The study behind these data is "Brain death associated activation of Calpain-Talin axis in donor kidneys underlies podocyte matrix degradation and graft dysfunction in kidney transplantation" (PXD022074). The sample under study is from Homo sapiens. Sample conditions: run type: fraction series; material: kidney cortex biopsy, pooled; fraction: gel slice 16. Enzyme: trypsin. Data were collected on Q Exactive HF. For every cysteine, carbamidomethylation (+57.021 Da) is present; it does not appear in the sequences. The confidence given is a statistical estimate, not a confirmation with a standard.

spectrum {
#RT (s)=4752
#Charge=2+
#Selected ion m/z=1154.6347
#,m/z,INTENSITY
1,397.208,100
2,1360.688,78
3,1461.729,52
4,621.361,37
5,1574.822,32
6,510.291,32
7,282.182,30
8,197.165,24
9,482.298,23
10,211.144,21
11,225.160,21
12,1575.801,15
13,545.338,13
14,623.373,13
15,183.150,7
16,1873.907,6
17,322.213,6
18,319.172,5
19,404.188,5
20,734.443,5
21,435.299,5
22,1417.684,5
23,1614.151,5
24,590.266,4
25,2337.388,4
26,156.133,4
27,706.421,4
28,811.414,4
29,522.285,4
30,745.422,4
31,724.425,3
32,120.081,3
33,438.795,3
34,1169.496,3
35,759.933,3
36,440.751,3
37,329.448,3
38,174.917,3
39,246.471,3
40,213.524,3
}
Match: [Delta:H(2)C(2)]-VVPLADIITPNQFEAELLSGR
Match confidence: 0.90
Share of listed intensity explained: 82% | Backbone bonds with an ion: 10 of 20 | Source protein: Pyridoxal kinase (PDXK, O00764) | Position in protein: 140-160
Peaks accounted for: {"imm. F": 120.081, "internal PL-CO": 183.150, "a_2+": 197.165, "internal PL": 211.144, "b_2+": 225.160, "internal PLA": 282.182, "y_3+": 319.172, "b_3+": 322.213, "internal PLAD": 397.208, "b_4+": 435.299, "internal PLADI": 510.291, "y_5+": 545.338, "b_6+": 621.361, "internal PLADII": 623.373, "b_7+": 734.443, "y_7+": 745.422, "y_12+": 1360.688, "y_13+": 1461.729, "y_14+": 1574.822}